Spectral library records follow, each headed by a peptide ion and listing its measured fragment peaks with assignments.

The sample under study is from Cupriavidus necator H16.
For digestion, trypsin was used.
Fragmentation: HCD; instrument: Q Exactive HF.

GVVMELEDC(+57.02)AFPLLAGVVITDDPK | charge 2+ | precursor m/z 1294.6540
211.1440   40 "PL internal"
244.1655   278 "y2"
256.1655   169 "b3"
261.0902   64 "ME internal"
324.2278   31 "PLL internal"
359.1924   30 "y3"
360.1584   57 "VME internal"
374.1739   53 "MEL internal"
385.2079   33
387.2060   44 "b4"
417.1800   42
440.2871   34
474.2187   33 "y4"
488.2531   45 "a5"
503.2213   28
516.2484   121 "b5"
530.2645   51
551.3547   90 "PLLAGV internal"
575.2664   182 "y5"
584.3128   31
601.3372   38 "a6"
618.2427   52
629.3328   87 "b6"
650.4234   112
659.3061   36
688.3510   180 "y6"
717.3127   31
758.3748   55 "b7"
763.5072   66
771.3905   41
787.4197   191 "y7"
873.4022   47 "b8"
884.4748   32
886.4896   33 "y8"
923.4413   104
943.5100   220 "y9"
979.5830   38
1005.4025   34
1013.4589   29
1014.5489   229 "y10"
1033.4315   53 "b9"
1070.5035   48
1071.5078   54
1094.6090   299
1104.4680   86 "b10"
1127.6320   120 "y11"
1217.5778   50
1218.5787   62
1240.7180   33 "y12"
1241.6819   104
1251.5363   68 "b11"
1337.7682   999 "y13"
1364.6421   30
1365.6494   39
1451.6771   38
1452.6761   58
1484.8362   310 "y14"
1555.8752   129 "y15"
1644.9303   47
1680.7839   33
1715.9049   104 "y16"
1830.9338   142 "y17"
1959.9775   105 "y18"
2073.0535   48 "y19"
Confidence: very high

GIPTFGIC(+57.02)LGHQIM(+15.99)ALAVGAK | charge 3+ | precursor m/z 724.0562
169.1336   209
171.1128   924 "b2"
175.1190   116
181.0971   314 "PT-H2O internal"
197.1283   74
199.1078   710 "PT internal"
209.5514   73
217.1370   173
218.1501   133 "y2"
221.1287   76
275.1712   472 "y3"
328.1655   191 "PTF-H2O internal"
346.1758   78 "PTF internal"
361.1981   240
374.2397   251 "y4"
403.1977   230 "PTFG internal"
445.2773   226 "y5"
488.2871   139 "a5"
516.2814   117 "b5"
556.2721   155
558.3607   71 "y6"
573.2758   225
577.8215   116 "y11++"
606.3320   109 "y12++"
629.3978   132 "y7"
646.0208   194
661.6802   93
662.8735   122 "y13++"
667.3533   784 "y19+++"
710.8901   135 "y14-CH4SO++"
711.3922   138 "y14-CH4SO++ isotope"
712.4378   121 "y8-CH4SO"
718.3798   79 "p-NH3+++"
721.8492   155
725.7040   365
742.8894   426 "y14++"
776.4335   257 "y8"
784.9058   75
795.9431   259 "y16-CH4SO++"
799.4323   162 "y15++"
825.5207   105 "y9-CH4SO"
827.9417   667 "y16++"
841.4547   82
869.4775   426 "y17-CH4SO++"
872.9376   109
889.5185   268 "y9"
901.4762   999 "y17++"
920.0020   284 "y18-CH4SO++"
924.9938   82
943.4948   80 "y18-NH3++"
952.0000   634 "y18++"
953.4904   148
956.9913   253
964.9990   119
965.4716   377
968.5275   263 "y19-CH4SO++"
983.4757   99
1000.5272   384 "y19++"
1017.5751   186 "y10"
1030.9908   92
1147.6589   88 "y12-CH4SO"
1154.6462   89
1211.6562   195 "y12"
1357.6602   147
Confidence: very high

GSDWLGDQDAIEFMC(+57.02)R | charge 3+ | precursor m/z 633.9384
145.0606   26 "b2"
147.1128   34
157.1337   42 "AI-CO internal"
159.0917   300 "immonium W"
171.1128   23 "LG internal"
173.0562   43 "GD internal"
175.1191   160 "y1"
185.1285   28 "AI internal"
215.1390   51 "IE-CO internal"
231.1127   43
242.0772   72 "b3-H2O"
243.1341   56 "IE internal"
244.0931   90 "DQ internal"
249.1235   20
253.0932   88
260.0878   47 "b3"
272.1757   66 "WL-CO internal"
274.1188   41 "DW-CO internal"
286.1398   24 "LGD internal"
300.1707   34 "WL internal"
301.1145   31 "GDQ internal"
302.1138   60 "DW internal"
307.1328   24 "y4++"
315.1294   25 "QDA internal"
318.1233   79 "y2-NH3"
328.1503   32
335.1494   171 "y2"
359.1199   37 "DQD internal"
390.1481   20
398.1299   22
414.1979   21 "LGDQ internal"
416.1408   99 "GDQD internal"
418.1718   135 "a4"
430.1568   21 "DQDA internal"
446.1670   93 "b4"
449.1627   32 "y3-NH3"
466.1900   284 "y3"
468.1855   26
469.1679   21
486.2347   28
487.1775   59
513.2437   27
514.2269   27
529.2269   55
531.2562   103 "a5"
541.2403   37 "b5-H2O"
554.2574   27
559.2512   148 "b5"
582.2526   25
600.2649   38
613.2586   637 "y4"
715.3020   24
723.9366   26
724.2915   98 "y5-H2O"
742.3010   999 "y5"
855.3849   304 "y6"
926.4222   105 "y7"
974.3841   68 "b9"
1001.5228   27
1009.3978   21
1027.4113   75 "b10-H2O"
1041.4498   111 "y8"
1045.4232   101 "b10"
1341.5544   25 "y11"
Confidence: very high